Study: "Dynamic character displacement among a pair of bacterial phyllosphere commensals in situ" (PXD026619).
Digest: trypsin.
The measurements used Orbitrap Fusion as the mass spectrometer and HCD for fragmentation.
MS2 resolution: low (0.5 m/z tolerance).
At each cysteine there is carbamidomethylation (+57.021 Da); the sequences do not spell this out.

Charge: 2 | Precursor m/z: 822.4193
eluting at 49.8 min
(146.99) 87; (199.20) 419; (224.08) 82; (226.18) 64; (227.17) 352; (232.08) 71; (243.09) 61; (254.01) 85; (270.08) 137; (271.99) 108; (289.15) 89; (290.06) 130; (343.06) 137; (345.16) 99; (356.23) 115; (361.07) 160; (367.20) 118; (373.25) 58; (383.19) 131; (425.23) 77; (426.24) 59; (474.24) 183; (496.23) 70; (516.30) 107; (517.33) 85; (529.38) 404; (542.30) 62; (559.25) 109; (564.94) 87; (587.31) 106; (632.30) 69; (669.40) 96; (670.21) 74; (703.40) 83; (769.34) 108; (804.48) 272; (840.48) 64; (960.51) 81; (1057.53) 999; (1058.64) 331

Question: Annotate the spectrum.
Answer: y1 +K (146.99); y3 +AA (289.15); y5 +EV (517.33); y6 +D (632.30); y7 +A (703.40); y8 +T (804.48); y10 +GV (960.51); y11 +P (1057.53); y11++ (529.38); y12++ +A (564.94); b2 +LI (227.17); b3 +E (356.23); b4 +C (516.30); b5 +A (587.31); b8 +PGV (840.48); a2 (199.20); a5 (559.25); y11 M+1 (1058.64)

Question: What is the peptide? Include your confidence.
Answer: LIECAPGVTADEVAAK
Chance of being right: 99%

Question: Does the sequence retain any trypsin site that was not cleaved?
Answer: None were missed.